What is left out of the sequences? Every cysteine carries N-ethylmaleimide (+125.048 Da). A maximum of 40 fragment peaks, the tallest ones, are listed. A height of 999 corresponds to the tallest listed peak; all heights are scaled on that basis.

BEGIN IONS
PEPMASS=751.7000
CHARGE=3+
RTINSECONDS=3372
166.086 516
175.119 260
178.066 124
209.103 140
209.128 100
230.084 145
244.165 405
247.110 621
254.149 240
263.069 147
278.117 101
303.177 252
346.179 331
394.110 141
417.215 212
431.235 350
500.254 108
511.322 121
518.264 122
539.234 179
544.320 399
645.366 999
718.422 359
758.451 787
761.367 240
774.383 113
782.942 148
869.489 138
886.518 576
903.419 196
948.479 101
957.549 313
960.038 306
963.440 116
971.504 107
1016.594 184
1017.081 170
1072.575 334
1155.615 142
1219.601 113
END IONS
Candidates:
1) VM(+15.99)VATQQEMM(+15.99)DAQLTLQQR (confidence 80%)
2) VM(+15.99)VATQQEM(+15.99)MDAQLTLQQR (confidence 10%)
The peaks do not settle the modification site.
From protein: NADH dehydrogenase [ubiquinone] 1 beta subcomplex subunit 7 (Ndufb7, D3ZLT1); Neutral mass: 2252.078 Da
Marked peaks under the best match:
175.12,y1
247.11,b2
263.07,int. M(+15.99)D
303.18,y2
346.18,b3
394.11,int. MM(+15.99)D
417.22,b4
431.24,y3
500.25,b5-H2O
518.26,b5
544.32,y4
645.37,y5
758.45,y6
774.38,b7
869.49,y7-NH3
886.52,y7
903.42,b8
957.55,y8
1072.58,y9
1155.62,y10-CH4SO
1219.60,y10

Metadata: The sample was obtained from Rattus norvegicus. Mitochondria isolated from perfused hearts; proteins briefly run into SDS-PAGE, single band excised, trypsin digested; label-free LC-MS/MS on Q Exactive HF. Experimental condition: material: cardiac mitochondria; treatment: ex vivo ischemia-reperfusion; medium: hyperglycemic Krebs-Henseleit buffer. Digestion: trypsin. Acquisition instrument: Q Exactive HF.